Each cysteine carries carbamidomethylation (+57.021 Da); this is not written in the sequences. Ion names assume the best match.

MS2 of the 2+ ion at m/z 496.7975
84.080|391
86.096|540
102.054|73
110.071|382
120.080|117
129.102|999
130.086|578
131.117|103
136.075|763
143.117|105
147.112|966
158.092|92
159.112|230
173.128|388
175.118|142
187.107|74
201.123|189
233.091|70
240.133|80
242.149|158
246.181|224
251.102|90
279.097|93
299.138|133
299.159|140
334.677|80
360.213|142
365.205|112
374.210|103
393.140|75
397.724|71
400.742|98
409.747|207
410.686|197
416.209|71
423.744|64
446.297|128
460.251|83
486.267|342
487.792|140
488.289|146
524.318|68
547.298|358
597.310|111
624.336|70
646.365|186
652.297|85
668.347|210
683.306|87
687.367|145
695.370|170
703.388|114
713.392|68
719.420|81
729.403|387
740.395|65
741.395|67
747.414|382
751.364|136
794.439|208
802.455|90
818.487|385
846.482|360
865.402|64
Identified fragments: imm K-17 = 84.080 | imm F = 120.080 | y1-18 = 129.102 | y1-17 = 130.086 | y1 = 147.112 | y2 = 246.181 | b6-18(2+) = 365.205 | b6(2+) = 374.210 | b7(2+) = 423.744 | y4 = 446.297 | precursor-18(2+) = 487.792 | precursor-17(2+) = 488.289 | b4 = 547.298 | b5 = 646.365 | a6 = 719.420 | b6-18 = 729.403 | b6 = 747.414 | a7 = 818.487 | b7 = 846.482
Ranking:
- KRFDVTVK | 0.98
Monoisotopic mass: 991.5815 Da | Explained intensity: 47% | Cleavages seen: 4 of 7 | Observed mass: 991.580 Da

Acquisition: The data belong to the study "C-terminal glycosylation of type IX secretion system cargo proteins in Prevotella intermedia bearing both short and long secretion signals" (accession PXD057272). The analysed material came from Prevotella intermedia ATCC 25611 = DSM 20706. Conditions of this sample: strain: ATCC 25611; medium: brain-heart infusion and tryptic soy broth with hemin, vitamin K and cysteine; time: 24 h growth. The protease here was trypsin. What were the spectra measured on? Orbitrap Fusion Lumos.